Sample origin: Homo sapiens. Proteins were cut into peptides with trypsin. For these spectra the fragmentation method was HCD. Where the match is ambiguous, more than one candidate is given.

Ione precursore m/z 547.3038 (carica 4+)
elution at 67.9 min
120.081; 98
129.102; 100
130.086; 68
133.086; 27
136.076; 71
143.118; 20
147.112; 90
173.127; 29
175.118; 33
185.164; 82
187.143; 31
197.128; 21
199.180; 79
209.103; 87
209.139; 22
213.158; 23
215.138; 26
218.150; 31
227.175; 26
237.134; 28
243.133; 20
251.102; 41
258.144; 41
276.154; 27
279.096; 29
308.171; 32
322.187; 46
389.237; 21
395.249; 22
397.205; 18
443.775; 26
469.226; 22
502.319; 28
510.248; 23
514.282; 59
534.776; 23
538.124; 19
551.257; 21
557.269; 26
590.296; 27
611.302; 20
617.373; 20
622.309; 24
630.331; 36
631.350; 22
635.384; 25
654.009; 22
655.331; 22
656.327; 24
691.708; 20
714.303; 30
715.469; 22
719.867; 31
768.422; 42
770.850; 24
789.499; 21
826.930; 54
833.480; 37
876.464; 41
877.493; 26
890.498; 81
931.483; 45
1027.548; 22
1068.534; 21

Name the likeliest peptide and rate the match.
* LLAHVTLELQHYHQ[Deamidated]LLEK | 99%

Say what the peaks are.
* 129.102 = y1-H2O
* 130.086 = y1-NH3
* 136.076 = immonium Y
* 147.112 = y1
* 187.143 = TL-CO internal
* 197.128 = TL-H2O internal
* 199.180 = a2
* 209.103 = AH internal
* 209.139 = HV-CO internal
* 215.138 = TL internal
* 227.175 = b2
* 237.134 = HV internal
* 243.133 = LE internal
* 258.144 = y2-H2O
* 276.154 = y2
* 308.171 = AHV internal
* 322.187 = LAH internal
* 389.237 = y3
* 502.319 = y4
* 534.776 = y8++
* 590.296 = y9-NH3++
* 617.373 = b6-H2O
* 630.331 = y15+++
* 635.384 = b6
* 654.009 = y16+++
* 691.708 = y17+++
* 719.867 = y11++
* 768.422 = y6
* 826.930 = y13++
* 876.464 = y14++
* 931.483 = y7
* 1068.534 = y8

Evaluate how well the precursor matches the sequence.
That is an error of -1.6 ppm, since the calculated m/z is 547.3047.

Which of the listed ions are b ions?
b2 and b6.

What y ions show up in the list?
y1, y2, y3, y4, y6, y7, y8, y11, y13, y14, y15, y16 and y17.